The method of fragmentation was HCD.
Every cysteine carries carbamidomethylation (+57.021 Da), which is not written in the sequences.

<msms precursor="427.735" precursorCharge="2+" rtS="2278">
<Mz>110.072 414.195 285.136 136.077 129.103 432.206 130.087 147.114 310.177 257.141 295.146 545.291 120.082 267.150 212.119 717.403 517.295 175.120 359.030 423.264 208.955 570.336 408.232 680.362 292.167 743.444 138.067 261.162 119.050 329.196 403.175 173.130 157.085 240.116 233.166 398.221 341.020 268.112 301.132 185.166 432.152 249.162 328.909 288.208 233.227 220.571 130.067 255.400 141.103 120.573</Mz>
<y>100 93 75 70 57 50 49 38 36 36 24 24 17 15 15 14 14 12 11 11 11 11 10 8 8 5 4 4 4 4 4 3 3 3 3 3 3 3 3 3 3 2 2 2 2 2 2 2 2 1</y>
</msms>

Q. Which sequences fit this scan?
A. HFFLYK
Match confidence: almost certain, 98%

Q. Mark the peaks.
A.
imm(H)	110.072
imm(F)	120.082
y1-H2O	129.103
y1-NH3	130.087
imm(Y)	136.077
y1	147.114
FL-CO internal	233.166
a2	257.141
FL internal	261.162
FF-CO internal	267.150
b2	285.136
y2-H2O	292.167
FF internal	295.146
y2	310.177
FFL internal	408.232
b3-H2O	414.195
y3	423.264
b3	432.206
a4	517.295
b4	545.291
y4	570.336
y5	717.403